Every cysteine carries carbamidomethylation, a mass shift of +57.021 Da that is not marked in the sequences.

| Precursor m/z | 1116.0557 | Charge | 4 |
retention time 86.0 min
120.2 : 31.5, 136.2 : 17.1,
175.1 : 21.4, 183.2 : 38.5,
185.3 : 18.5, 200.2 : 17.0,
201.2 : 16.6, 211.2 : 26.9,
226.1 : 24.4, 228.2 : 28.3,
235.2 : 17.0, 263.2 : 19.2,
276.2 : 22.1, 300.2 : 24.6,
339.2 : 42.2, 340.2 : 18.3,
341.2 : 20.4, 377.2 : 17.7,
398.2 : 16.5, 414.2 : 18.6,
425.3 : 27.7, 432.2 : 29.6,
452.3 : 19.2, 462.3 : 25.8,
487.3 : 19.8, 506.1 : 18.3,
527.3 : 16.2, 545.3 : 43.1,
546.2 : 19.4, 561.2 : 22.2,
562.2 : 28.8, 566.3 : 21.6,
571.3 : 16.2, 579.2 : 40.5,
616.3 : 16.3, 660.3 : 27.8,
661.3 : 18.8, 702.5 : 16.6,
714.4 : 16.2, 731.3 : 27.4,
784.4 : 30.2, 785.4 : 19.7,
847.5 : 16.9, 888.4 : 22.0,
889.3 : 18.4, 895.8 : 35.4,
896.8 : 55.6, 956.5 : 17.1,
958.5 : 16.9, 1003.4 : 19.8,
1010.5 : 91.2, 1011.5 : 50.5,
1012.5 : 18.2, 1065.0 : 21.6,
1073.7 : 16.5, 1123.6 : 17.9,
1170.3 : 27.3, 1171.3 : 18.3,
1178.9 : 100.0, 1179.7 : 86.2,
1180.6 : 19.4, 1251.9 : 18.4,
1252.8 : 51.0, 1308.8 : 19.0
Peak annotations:
m/z 175.1: y1
m/z 276.2: y2
m/z 462.3: y4
m/z 784.4: y7
m/z 1010.5: y9
m/z 1123.6: y10
m/z 847.5: y15^2+
m/z 1073.7: y19^2+
m/z 1178.9: y21^2+
m/z 432.2: b4
m/z 579.2: b5
m/z 888.4: b8
m/z 1003.4: b9
m/z 300.2: b3-17
m/z 414.2: b4-18
m/z 561.2: b5-18
m/z 562.2: b5-17 or y10^2+
m/z 1308.8: y23^2+ or y12
m/z 120.2: immonium F
m/z 785.4: y7 M+1
m/z 1011.5: y9 M+1
Suggested sequence: TTNDM[+15.9949]PIVDPQGFDALNLFPLQINPHFTNALPEGHKGETR (0.90)
Modified residues: oxidation on M5 | Elemental formula: C198H302N54O62S | Intensity explained: 39% | Source protein: Peptidase E (pepE, P0A7C7) | Protein's organism: Escherichia coli | Stretches of unproven order: T1-D4, P6-V8, P10-F19, P20-L21, Q22-P25, H26-A30, P32-E33, G34-K36, G37-E38

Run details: The sample derives from Escherichia coli. The sample: material: cell pellet; medium: Mueller-Hinton II broth; time: overnight culture. Proteins were digested with trypsin. The spectra come from Orbitrap Fusion Lumos, and fragmentation was by HCD. Fragment tolerance: 0.5 m/z.